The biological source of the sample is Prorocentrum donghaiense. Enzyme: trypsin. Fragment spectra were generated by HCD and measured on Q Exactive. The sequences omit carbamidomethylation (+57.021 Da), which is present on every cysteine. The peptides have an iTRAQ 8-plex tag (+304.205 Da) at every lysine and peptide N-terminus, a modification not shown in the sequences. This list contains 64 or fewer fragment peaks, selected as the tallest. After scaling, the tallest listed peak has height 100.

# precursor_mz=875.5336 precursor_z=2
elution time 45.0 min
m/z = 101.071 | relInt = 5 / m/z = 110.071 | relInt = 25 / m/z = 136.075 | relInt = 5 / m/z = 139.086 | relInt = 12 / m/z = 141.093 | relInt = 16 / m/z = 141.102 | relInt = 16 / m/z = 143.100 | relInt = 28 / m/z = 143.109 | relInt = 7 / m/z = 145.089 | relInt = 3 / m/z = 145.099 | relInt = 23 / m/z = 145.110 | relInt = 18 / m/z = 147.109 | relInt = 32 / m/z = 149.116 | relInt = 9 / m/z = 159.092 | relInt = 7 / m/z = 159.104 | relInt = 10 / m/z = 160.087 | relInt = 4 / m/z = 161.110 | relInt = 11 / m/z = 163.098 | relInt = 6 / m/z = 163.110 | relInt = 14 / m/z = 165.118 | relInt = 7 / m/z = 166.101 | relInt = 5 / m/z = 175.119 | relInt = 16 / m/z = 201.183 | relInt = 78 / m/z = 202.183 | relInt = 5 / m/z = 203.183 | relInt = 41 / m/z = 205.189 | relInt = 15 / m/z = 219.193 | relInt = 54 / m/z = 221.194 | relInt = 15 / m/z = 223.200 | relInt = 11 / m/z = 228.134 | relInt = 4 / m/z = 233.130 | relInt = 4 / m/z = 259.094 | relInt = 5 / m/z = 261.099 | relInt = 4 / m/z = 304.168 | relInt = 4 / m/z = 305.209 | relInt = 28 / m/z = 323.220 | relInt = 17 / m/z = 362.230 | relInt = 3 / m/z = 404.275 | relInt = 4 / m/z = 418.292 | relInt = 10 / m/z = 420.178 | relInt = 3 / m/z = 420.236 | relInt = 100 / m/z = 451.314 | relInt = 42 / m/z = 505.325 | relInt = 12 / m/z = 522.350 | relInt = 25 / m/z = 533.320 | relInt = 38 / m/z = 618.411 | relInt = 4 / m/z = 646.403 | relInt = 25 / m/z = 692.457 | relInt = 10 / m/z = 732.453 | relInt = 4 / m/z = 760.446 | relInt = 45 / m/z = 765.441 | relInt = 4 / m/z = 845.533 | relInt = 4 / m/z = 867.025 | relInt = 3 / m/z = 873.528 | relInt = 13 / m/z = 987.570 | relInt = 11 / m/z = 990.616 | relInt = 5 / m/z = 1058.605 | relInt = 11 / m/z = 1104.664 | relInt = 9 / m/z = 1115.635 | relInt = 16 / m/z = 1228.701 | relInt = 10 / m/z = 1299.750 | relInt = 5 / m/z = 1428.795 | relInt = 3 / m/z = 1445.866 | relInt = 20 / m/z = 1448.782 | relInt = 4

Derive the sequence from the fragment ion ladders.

Charge 2+ and m/z 875.5336 put the neutral mass of the precursor at 1749.053 Da.

y fragments, read from the C-terminus, starting with one water and one proton (19.018):
y1 451.314: +432.296 = K(+304.21)
y2 522.350: +71.036 = A
y4 692.457: +170.107 = a mass that would fit A + V, or G + L/I
y ion 990.616: +298.159 = an open gap
y ion 1104.664: +114.048 = N
Between the last y ion and the whole peptide (MH+): 645.40 = an open gap

Reading from the N-terminal end, the b series starts at a proton (1.007):
b1 420.236: +419.229 = D with the terminal +304.21
b2 533.320: +113.084 = L/I
b3 646.403: +113.083 = L/I
b4 760.446: +114.043 = N
b5 873.528: +113.082 = L/I
b6 987.570: +114.042 = N
b7 1058.605: +71.035 = A
b8 1115.635: +57.030 = G
b9 1228.701: +113.066 = L/I
b10 1299.750: +71.049 = A
Whole peptide (MH+, less water) minus the last b ion: 432.30 = K(+304.21)

The peptide matched here is DLLNINAGIAK; its mass is calculated as 1749.061 Da. The ladders do not distinguish L from I.

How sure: confident, 99%
Peak annotations: 451.314 -> y1 | 522.350 -> y2 | 692.457 -> y4 | 990.616 -> y7 | 1104.664 -> y8 | 420.236 -> b1 | 533.320 -> b2 | 646.403 -> b3 | 760.446 -> b4 | 873.528 -> b5 | 987.570 -> b6 | 1058.605 -> b7 | 1115.635 -> b8 | 1228.701 -> b9 | 1299.750 -> b10 | 505.325 -> a2 | 618.411 -> a3 | 732.453 -> a4 | 845.533 -> a5 | 867.025 -> precursor-NH3^2+ | 305.209 -> intact tag